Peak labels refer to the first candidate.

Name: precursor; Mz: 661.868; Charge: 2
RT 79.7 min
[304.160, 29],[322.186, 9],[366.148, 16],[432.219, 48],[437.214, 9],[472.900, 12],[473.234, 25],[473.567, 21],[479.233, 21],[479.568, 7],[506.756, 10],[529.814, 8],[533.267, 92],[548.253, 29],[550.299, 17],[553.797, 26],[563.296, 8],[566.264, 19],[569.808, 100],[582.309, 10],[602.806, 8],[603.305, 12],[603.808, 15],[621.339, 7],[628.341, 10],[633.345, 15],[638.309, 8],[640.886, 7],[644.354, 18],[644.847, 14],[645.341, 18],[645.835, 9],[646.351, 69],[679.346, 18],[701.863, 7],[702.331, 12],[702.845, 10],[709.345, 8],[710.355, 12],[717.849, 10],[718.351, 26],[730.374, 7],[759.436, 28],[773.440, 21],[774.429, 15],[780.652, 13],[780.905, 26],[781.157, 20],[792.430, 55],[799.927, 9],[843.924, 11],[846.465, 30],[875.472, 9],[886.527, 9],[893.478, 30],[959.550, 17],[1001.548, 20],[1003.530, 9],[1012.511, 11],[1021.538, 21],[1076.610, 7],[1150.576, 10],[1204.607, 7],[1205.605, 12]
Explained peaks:
y7	773.440
y8	886.527
y9	1001.548
y10²⁺	569.808
b3	322.186
b4	437.214
b5	550.299
b6	621.339
b5-NH3	533.267
Match: ALHN(+0.98)IAEALLEK
Posterior probability: 70%
Precursor neutral mass: 1321.721 Da

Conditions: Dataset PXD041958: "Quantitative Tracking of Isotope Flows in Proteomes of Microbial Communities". Sample details: organism: acid mine drainage microbial community; material: biofilm; time: time point 0; setting: laboratory bioreactor, 40 °C, aerobic. Proteins were proteolysed with trypsin. Acquisition: CID on LTQ Orbitrap Velos.